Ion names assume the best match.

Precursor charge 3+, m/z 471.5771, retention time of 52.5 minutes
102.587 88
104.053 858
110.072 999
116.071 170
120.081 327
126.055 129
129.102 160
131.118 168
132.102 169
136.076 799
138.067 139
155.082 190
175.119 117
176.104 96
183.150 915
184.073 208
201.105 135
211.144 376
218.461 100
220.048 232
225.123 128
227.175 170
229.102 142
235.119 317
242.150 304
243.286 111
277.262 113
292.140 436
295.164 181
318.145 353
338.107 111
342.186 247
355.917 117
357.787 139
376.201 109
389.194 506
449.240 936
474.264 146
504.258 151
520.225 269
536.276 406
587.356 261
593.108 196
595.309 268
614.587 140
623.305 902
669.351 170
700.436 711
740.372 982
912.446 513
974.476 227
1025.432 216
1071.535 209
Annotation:
132.102: y1 +I
295.164: y2 +Y
449.240: y4 +PG
740.372: y7 +PGH
974.476: y9 +PH
1071.535: y10 +P
536.276: y10++
229.102: b2 +MP
342.186: b3 +L
201.105: a2
292.140: internal HPG
318.145: internal PGY
389.194: internal PHPG
623.305: internal PPHPGH
104.053: immonium M
110.072: immonium H
136.076: immonium Y
Best candidate: MPLPPHPGHPGYI
How sure: near certain
Other possibilities: none found
Mods: none
Formula: C67H97N17O15S
Theoretical neutral mass: 1411.7071 Da
Precursor mass error: +1.7 ppm
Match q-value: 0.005
Observed mass: 1411.709 Da

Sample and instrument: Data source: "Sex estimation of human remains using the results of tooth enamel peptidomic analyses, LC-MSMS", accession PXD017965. The sample derives from Homo sapiens. Enamel etched with 1.5 M HCl (three 4-min or one 10-min incubation), dried, desalted on SDB-XC StageTips; nanoLC on 50 cm C18 column, Q Exactive Plus, data-dependent HCD MS/MS. Sample conditions: material: tooth enamel (archaeological remains). Digestion protocol: none (no protease).